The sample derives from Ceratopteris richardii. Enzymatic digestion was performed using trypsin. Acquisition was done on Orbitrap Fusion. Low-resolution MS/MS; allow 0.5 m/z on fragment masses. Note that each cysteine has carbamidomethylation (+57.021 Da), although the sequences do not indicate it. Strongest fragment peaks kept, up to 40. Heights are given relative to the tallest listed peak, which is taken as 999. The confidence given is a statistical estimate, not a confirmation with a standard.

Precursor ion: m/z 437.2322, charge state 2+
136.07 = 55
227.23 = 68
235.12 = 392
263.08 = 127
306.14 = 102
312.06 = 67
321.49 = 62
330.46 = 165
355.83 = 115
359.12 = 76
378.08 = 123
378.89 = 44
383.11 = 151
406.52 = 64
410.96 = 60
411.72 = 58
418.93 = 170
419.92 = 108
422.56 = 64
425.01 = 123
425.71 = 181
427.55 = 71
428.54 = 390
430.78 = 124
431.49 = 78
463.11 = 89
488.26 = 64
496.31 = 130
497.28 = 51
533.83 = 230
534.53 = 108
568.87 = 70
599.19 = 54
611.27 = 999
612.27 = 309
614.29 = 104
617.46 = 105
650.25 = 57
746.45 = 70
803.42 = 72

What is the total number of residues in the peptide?
7 amino acid residues.

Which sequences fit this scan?
YVDLAHR
Reliability: 98%
Lower-ranked matches: nothing close

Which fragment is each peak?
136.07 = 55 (unknown)
227.23 = 68 (unknown)
235.12 = 392 (a2)
263.08 = 127 (b2)
306.14 = 102 (y5++)
312.06 = 67 (y2)
321.49 = 62 (unknown)
330.46 = 165 (unknown)
355.83 = 115 (y6++)
359.12 = 76 (unknown)
378.08 = 123 (b3)
378.89 = 44 (b3 iso1)
383.11 = 151 (y3)
406.52 = 64 (unknown)
410.96 = 60 (unknown)
411.72 = 58 (unknown)
418.93 = 170 (unknown)
419.92 = 108 (unknown)
422.56 = 64 (unknown)
425.01 = 123 (unknown)
425.71 = 181 (unknown)
427.55 = 71 (unknown)
428.54 = 390 (p-H2O++)
430.78 = 124 (unknown)
431.49 = 78 (unknown)
463.11 = 89 (unknown)
488.26 = 64 (unknown)
496.31 = 130 (y4)
497.28 = 51 (y4 iso1)
533.83 = 230 (unknown)
534.53 = 108 (unknown)
568.87 = 70 (unknown)
599.19 = 54 (unknown)
611.27 = 999 (y5)
612.27 = 309 (y5 iso1)
614.29 = 104 (unknown)
617.46 = 105 (unknown)
650.25 = 57 (unknown)
746.45 = 70 (unknown)
803.42 = 72 (unknown)

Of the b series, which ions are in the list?
b2 and b3.

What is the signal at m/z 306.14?
Peak m/z 306.14 -> y5++: the last 5 residues (DLAHR), charge 2+.

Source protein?
NADP-dependent oxidoreductase domain-containing protein (KP509_02G041100, A0A8T2V911), residues 328 to 334; it is shared, with other genes numbering 3.

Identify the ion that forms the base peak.
Peak m/z 611.27 -> y5: the last 5 residues (DLAHR), charge 1+.